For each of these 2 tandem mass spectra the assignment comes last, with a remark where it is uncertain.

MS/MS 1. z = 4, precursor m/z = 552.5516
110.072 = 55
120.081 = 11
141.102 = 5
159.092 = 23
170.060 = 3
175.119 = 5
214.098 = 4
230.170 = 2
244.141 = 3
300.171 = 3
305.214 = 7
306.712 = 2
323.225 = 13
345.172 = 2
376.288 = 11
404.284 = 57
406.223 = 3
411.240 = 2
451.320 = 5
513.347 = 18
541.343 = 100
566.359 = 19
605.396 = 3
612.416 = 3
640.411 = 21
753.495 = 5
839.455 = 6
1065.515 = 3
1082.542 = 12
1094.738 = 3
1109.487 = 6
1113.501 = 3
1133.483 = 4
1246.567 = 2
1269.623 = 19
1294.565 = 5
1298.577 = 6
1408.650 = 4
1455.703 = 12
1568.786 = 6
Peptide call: none found

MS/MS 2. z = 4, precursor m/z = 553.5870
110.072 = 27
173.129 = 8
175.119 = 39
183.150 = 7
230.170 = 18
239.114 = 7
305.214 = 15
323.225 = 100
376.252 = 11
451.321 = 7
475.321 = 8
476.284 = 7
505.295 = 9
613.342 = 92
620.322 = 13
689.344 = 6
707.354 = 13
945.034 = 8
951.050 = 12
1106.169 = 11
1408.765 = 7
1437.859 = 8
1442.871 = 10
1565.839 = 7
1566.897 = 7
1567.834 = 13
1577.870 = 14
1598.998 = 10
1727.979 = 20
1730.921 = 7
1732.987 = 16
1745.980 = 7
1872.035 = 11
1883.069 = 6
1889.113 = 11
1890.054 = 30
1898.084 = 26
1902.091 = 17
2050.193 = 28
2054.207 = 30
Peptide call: not identified

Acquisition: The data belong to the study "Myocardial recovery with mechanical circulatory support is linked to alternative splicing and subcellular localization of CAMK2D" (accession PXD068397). organism=Homo sapiens. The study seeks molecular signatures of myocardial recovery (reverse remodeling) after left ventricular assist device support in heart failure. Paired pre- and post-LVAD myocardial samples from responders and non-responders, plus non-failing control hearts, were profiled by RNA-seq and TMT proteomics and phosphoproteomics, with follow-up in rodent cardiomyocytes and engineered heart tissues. Digestion protease: trypsin. For these measurements the instrument was Q Exactive HF-X. Where isotope peaks gave a fragment's charge, it was converted to its singly charged m/z.